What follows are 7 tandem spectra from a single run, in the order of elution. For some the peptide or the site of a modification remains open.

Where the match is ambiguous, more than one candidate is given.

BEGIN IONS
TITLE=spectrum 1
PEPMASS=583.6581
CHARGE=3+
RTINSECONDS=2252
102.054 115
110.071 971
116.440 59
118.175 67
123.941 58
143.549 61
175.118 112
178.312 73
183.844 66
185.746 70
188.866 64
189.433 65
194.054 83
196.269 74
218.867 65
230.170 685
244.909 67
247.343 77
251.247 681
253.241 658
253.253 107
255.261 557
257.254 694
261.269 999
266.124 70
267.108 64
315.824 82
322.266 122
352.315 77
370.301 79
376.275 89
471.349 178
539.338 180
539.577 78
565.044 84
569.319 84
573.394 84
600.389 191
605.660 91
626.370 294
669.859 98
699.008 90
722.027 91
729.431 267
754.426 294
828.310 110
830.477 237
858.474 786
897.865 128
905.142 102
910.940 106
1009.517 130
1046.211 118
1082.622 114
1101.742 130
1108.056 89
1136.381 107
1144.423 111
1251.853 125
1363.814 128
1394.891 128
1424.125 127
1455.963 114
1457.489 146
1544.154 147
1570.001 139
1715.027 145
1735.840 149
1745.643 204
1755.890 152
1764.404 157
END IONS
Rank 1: K(+229.16)LEEEHQSYK(+229.16)
Reliability: 98%
Fragment ions: 110.071 (H immonium), 858.474 (b(5)+), 230.170 (cleaved tag), 626.370 (y(3)+), 754.426 (y(4)+), 729.431 (b(4)+), 830.477 (a(5)+), 600.389 (b(3)+), 539.338 (y(2)+), 471.349 (b(2)+), 102.054 (E immonium), 376.275 (y(1)+)

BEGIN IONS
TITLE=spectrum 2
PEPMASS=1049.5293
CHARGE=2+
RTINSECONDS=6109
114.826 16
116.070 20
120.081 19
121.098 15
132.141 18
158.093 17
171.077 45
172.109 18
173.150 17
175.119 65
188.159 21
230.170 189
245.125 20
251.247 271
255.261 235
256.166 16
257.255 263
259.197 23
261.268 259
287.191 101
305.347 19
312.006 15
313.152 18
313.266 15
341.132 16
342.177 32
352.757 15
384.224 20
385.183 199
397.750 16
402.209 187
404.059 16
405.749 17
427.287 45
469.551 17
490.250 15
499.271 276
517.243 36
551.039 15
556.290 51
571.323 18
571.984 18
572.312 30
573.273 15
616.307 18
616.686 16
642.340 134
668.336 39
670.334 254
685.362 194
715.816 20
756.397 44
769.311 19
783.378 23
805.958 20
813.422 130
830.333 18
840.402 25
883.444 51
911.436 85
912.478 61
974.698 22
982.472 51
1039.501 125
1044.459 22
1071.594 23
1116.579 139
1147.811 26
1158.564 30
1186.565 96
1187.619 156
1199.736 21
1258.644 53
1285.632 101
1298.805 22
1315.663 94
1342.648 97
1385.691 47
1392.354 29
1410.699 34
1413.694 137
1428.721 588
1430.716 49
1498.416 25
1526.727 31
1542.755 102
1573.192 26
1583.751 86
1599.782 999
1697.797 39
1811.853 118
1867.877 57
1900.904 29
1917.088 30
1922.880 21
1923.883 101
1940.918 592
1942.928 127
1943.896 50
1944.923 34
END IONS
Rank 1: (+229.16)-GPDGNP(+15.99)GAAGFVGAP(+15.99)GIP(+15.99)GGR
Reliability: 75%
Fragment ions: 1599.782 (y(18)+), 1428.721 (y(16)+), 499.271 (b(3)+), 670.334 (b(5)+), 385.183 (y(4)-NH3+), 685.362 (y(7)+), 230.170 (cleaved tag), 402.209 (y(4)+), 1187.619 (y(13)+), 1116.579 (y(12)+), 1413.694 (b(14)+), 642.340 (a(5)+), 813.422 (y(9)+), 1039.501 (b(10)+), 1811.853 (y(20)+), 1542.755 (y(17)+), 287.191 (b(1)+), 1285.632 (b(12)+), 1342.648 (b(13)+), 1186.565 (b(11)+), 1315.663 (y(15)+), 1583.751 (b(16)+), 911.436 (b(8)+), 175.119 (y(1)+), 912.478 (y(10)+), 1258.644 (y(14)+), 982.472 (b(9)+), 556.290 (b(4)+), 883.444 (a(8)+), 1385.691 (a(14)+), 171.077 (internal P(+15.99)G), 756.397 (y(8)+), 1697.797 (y(19)-NH3+), 668.336 (y(7)-NH3+), 517.243 (internal P(+15.99)GAAGF), 1526.727 (b(15)+), 1158.564 (a(11)+), 572.312 (y(6)+), 840.402 (b(7)+), 259.197 (a(1)+), 783.378 (b(6)+), 120.081 (F immonium), 313.152 (internal P(+15.99)GAA), 158.093 (y(1)-NH3+)

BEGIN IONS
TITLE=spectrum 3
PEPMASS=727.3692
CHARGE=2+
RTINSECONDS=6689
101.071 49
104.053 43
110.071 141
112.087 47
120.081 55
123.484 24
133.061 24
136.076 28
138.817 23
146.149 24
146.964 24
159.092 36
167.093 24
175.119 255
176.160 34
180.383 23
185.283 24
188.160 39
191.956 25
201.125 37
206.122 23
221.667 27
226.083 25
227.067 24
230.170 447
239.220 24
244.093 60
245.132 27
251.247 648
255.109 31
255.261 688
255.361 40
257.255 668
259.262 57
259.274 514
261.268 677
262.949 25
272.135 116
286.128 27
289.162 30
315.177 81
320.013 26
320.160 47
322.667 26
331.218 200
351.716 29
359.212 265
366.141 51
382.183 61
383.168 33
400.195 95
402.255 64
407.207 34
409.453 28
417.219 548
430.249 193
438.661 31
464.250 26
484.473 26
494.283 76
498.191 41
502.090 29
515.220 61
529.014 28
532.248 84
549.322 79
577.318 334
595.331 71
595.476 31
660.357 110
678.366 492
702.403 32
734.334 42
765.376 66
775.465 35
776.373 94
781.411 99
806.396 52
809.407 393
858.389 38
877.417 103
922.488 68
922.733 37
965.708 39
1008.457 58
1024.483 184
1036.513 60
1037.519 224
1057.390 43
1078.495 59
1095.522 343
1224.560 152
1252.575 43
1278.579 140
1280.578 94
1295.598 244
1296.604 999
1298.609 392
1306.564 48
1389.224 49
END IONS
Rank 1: (+229.16)-EAFTMIDQNR
Reliability: 75%
Fragment ions: 417.219 (y(3)+), 678.366 (b(4)+), 230.170 (cleaved tag), 809.407 (b(5)+), 1095.522 (y(9)+), 577.318 (b(3)+), 359.212 (b(1)+), 175.119 (y(1)+), 1037.519 (b(7)+), 331.218 (a(1)+), 430.249 (b(2)+), 1024.483 (y(8)+), 272.135 (y(2)-NH3+), 660.357 (b(4)-H2O+), 877.417 (y(7)+), 781.411 (a(5)+), 400.195 (y(3)-NH3+), 776.373 (y(6)+), 532.248 (y(4)+), 549.322 (a(3)+), 922.488 (b(6)+), 402.255 (a(2)+), 515.220 (y(4)-NH3+), 1078.495 (y(9)-NH3+), 120.081 (F immonium), 101.071 (Q immonium), 112.087 (R-NH3 immonium), 320.160 (internal AFT), 104.053 (M immonium), 289.162 (y(2)+)

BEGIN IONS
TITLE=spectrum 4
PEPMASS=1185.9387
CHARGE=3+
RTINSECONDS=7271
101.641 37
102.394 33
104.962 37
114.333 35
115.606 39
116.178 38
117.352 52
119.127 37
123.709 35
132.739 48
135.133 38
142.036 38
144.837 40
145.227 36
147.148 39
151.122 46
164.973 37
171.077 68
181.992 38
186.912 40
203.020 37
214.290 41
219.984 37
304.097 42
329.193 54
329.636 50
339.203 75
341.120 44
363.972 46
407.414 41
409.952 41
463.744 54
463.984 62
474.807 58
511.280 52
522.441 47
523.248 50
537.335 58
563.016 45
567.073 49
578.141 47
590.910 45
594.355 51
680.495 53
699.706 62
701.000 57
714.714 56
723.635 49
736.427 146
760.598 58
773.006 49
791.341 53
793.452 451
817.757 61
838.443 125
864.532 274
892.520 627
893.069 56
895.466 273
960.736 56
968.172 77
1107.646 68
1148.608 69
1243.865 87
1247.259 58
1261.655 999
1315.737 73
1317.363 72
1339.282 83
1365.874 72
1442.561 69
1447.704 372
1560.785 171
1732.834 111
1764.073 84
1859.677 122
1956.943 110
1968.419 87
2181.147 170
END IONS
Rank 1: (+229.16)-GHLGAAGVP(+15.99)GPVGPEGPQGDIGEP(+15.99)GPVGPP(+15.99)GELGPR
Reliability: 35%
Fragment ions: 1261.655 (y(13)+), 892.520 (b(8)+), 793.452 (b(7)+), 1447.704 (y(15)+), 895.466 (y(9)+), 1560.785 (y(16)+), 736.427 (b(6)+), 838.443 (y(8)+), 1732.834 (y(18)+), 1315.737 (b(13)+), 1148.608 (y(12)+), 171.077 (internal P(+15.99)G), 537.335 (b(3)+), 329.193 (y(3)+), 594.355 (b(4)+)

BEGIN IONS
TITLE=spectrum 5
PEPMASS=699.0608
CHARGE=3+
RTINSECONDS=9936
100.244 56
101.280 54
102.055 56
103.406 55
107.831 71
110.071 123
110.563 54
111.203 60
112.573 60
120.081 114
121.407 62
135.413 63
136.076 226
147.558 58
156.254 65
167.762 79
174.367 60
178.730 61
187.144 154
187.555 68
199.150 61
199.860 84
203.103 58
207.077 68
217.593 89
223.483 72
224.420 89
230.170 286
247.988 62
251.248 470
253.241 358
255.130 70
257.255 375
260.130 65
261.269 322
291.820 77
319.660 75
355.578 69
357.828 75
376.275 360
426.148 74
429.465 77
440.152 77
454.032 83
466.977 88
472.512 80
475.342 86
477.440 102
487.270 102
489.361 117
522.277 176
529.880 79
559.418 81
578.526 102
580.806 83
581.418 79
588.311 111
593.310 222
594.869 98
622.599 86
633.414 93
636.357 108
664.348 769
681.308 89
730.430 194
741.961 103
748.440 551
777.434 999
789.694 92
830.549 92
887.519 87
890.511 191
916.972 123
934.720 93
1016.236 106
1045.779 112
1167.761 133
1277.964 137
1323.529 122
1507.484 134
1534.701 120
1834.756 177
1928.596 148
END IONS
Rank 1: (+229.16)-EYAALLTEAGVN(+0.98)GTVK(+229.16)
Reliability: 90%
Fragment ions: 777.434 (b(5)+), 664.348 (b(4)+), 748.440 (y(5)+), 376.275 (y(1)+), 230.170 (cleaved tag), 136.076 (Y immonium), 593.310 (b(3)+), 730.430 (y(5)-H2O+), 890.511 (b(6)+), 522.277 (b(2)+), 636.357 (a(4)+), 633.414 (y(4)+), 475.342 (y(2)+), 102.055 (E immonium)

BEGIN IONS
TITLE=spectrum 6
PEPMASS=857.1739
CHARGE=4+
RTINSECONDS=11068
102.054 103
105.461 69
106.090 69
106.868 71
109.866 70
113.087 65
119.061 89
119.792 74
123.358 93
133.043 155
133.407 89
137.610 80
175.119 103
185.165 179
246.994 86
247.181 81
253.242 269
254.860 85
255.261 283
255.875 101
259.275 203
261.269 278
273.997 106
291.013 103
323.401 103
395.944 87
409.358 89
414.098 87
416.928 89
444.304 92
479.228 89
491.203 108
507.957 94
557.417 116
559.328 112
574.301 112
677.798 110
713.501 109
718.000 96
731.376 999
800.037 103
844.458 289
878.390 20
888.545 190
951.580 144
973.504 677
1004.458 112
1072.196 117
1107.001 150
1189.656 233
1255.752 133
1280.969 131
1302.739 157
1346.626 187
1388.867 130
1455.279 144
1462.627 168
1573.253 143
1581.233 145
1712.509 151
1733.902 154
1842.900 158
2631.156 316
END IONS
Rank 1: (+229.16)-ITN(+0.98)GDLEC(+57.02)ATASNDGTC(+57.02)IIWDLENK(+229.16)R
Reliability: 90%
Fragment ions: 731.376 (b(5)+), 973.504 (b(7)+), 844.458 (b(6)+), 1189.656 (y(7)+), 888.545 (y(5)+), 1302.739 (y(8)+), 133.043 (C(cam) immonium), 1733.902 (y(12)+), 559.328 (b(3)+), 102.054 (E immonium), 175.119 (y(1)+), 444.304 (b(2)+)

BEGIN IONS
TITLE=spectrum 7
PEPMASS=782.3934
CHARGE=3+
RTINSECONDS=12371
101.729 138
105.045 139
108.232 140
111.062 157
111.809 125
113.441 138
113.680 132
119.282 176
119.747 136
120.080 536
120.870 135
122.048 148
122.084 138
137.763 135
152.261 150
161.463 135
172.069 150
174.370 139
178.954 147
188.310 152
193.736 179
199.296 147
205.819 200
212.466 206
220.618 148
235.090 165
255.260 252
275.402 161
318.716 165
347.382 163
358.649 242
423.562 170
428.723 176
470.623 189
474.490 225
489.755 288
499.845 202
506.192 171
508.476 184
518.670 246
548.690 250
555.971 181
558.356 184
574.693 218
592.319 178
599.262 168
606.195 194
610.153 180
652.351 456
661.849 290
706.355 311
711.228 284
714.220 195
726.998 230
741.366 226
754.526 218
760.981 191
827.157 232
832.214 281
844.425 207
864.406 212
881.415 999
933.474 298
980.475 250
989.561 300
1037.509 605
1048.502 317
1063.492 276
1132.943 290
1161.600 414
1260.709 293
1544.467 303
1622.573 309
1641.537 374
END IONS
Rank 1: (+229.16)-ATYSN(+0.98)GGVGFIDNIVMETAR
Reliability: 80%
Fragment ions: 881.415 (b(7)+), 1037.509 (b(9)+), 120.080 (F immonium), 652.351 (b(4)+), 1161.600 (y(10)+), 1048.502 (y(9)+), 706.355 (y(6)+), 933.474 (y(8)+), 980.475 (b(8)+), 864.406 (b(7)-NH3+)

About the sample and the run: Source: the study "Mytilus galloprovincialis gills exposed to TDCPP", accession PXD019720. Taxonomy: Mytilus galloprovincialis. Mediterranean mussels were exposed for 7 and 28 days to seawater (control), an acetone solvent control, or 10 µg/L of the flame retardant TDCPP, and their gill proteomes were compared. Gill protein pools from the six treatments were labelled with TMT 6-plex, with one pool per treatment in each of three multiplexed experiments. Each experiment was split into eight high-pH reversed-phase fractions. The proteins underwent trypsin digestion. Analysis was carried out on LTQ Orbitrap Elite.